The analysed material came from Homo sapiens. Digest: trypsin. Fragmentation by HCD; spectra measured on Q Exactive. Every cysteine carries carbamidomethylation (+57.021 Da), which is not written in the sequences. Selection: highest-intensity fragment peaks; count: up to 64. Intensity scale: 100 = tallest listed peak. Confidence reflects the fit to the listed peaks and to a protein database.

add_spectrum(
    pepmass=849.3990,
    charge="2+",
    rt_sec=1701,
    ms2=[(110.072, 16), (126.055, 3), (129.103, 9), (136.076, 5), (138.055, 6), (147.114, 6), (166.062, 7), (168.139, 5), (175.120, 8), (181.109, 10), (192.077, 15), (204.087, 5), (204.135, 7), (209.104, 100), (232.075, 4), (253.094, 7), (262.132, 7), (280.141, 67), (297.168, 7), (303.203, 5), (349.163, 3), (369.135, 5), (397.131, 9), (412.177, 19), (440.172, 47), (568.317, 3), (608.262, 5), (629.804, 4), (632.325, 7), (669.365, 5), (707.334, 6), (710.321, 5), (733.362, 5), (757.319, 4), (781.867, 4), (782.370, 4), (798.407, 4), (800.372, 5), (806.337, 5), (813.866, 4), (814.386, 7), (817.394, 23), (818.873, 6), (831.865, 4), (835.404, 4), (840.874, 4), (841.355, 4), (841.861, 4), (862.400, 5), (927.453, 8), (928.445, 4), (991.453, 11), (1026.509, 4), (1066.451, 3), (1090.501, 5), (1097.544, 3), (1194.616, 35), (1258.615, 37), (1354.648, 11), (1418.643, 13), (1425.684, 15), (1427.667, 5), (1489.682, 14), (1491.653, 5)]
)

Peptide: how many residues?
Peptide length = 15 residues.

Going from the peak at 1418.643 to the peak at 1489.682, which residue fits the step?
The difference is 71.039, which corresponds to alanine (A), residue mass 71.037.

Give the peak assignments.
175.120 y1, 632.325 y5, 733.362 y6, 862.400 y7, 991.453 y8, 1258.615 y11, 629.804 y11^2, 1418.643 y12, 1489.682 y13, 813.866 y14^2, 209.104 b2, 280.141 b3, 440.172 b4, 608.262 b6, 707.334 b7, 1066.451 b10, 568.317 y5-64, 669.365 y6-64, 798.407 y7-64, 927.453 y8-64, 1194.616 y11-64, 1354.648 y12-64, 1425.684 y13-64, 262.132 b3-18, 181.109 a2, 412.177 a4, 817.394 precursor-64^2, 840.874 precursor-17^2, 232.075 internal AC, 369.135 internal HAC, 110.072 imm H

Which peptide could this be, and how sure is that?
AHACPAVEETPM[+15.9949]NVR (0.99)

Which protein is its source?
Melatonin-related receptor (GPR50, Q13585), residues 352 to 366.

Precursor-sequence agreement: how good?
Against the calculated m/z of 849.3903, the error is +10.2 ppm.

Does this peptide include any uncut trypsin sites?
No.